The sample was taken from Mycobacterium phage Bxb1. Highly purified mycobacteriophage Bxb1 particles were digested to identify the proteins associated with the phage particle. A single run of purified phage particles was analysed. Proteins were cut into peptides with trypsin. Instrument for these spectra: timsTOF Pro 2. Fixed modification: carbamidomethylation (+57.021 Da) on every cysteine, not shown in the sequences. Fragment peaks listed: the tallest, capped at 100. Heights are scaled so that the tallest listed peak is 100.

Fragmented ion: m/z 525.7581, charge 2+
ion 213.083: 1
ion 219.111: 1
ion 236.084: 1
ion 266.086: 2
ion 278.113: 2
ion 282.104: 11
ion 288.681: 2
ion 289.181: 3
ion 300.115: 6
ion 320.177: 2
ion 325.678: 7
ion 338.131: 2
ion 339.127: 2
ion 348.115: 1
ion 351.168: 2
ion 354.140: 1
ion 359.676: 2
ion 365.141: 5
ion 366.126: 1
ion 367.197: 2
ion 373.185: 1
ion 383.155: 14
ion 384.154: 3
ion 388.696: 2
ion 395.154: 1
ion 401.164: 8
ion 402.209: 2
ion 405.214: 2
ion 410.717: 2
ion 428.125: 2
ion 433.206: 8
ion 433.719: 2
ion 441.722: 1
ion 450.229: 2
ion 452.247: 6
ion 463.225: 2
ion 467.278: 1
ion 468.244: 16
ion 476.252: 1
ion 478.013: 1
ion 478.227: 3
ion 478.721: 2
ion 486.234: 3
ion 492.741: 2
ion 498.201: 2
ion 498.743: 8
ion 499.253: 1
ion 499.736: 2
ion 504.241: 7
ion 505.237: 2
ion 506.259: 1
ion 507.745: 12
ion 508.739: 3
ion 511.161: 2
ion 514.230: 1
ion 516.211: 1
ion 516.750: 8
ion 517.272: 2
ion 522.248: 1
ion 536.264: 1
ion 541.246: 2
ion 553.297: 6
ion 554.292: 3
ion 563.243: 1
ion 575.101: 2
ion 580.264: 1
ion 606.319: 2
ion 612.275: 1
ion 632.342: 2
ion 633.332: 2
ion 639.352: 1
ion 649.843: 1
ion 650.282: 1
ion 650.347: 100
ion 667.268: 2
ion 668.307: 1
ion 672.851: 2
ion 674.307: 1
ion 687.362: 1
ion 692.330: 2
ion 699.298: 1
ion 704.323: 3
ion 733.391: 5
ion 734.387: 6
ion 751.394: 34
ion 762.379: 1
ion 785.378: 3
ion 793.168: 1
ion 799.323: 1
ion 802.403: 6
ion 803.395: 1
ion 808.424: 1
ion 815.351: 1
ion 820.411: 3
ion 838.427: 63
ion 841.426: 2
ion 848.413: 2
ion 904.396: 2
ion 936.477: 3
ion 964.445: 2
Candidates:
1. DPSTPTYAAK (high, 99%)
PTMs: none
Precursor mass error: -1.2 ppm
Explained intensity: 66%
Bond coverage: 8 of 9
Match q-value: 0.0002
Protein match: Portal protein (11, Q9B0B0)
Position in protein: 401-410
Order not shown by the fragments: none
Fragment matches:
289.181,y3
452.247,y4
553.297,y5
650.347,y6
325.678,y6^2
751.394,y7
838.427,y8
468.244,y9^2
213.083,b2
300.115,b3
401.164,b4
904.396,b9
536.264,y5-17
632.342,y6-18
733.391,y7-18
367.197,y7-18^2
820.411,y8-18
410.717,y8-18^2
282.104,b3-18
383.155,b4-18
815.351,b8-18
516.750,parent-18^2
433.206,internal PTYA
504.241,internal PTYAA